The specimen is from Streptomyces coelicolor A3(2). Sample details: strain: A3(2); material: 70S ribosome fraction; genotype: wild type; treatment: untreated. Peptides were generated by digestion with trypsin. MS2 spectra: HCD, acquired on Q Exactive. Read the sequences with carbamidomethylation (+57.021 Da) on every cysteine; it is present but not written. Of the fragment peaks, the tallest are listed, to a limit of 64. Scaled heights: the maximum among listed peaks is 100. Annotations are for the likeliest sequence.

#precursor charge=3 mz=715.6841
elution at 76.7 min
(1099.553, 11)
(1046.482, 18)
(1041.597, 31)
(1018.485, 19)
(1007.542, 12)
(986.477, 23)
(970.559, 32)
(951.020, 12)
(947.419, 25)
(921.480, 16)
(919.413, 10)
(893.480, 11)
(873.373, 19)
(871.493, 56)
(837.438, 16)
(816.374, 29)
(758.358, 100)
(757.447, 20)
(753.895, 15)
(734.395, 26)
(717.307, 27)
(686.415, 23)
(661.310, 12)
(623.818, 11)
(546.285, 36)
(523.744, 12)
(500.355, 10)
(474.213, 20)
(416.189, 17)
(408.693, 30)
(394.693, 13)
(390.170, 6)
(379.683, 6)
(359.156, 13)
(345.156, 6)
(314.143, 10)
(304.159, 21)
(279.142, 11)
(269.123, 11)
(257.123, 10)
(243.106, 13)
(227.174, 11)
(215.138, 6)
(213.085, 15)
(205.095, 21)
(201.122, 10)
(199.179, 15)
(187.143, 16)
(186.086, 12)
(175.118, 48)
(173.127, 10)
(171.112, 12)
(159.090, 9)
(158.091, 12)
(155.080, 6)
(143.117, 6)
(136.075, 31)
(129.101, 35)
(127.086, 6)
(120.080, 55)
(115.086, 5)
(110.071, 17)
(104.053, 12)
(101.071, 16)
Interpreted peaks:
mz,ion
175.118,y1+
304.159,y2+
546.285,y4+
661.310,y5+
758.358,y6+
379.683,y6++
986.477,y8+
1099.553,y9+
717.307,b5+
359.156,b5++
816.374,b6+
408.693,b6++
947.419,b7+
474.213,b7++
1046.482,b8+
523.744,b8++
158.091,y1-NH3+
919.413,a7+
1018.485,a8+
199.179,internal IL-CO
213.085,internal DP
227.174,internal IL
104.053,imm M
110.071,imm H
136.075,imm Y
Top hit: MRHYEVMVILDPDLEER
Match confidence: very strong, 99%
PTMs: none
Mass error: -4.2 ppm
Backbone bonds with an ion: 10 of 16
Neutral mass: 2144.030 Da
Order taken from the database: M1-E5, L10-D11, L14-E15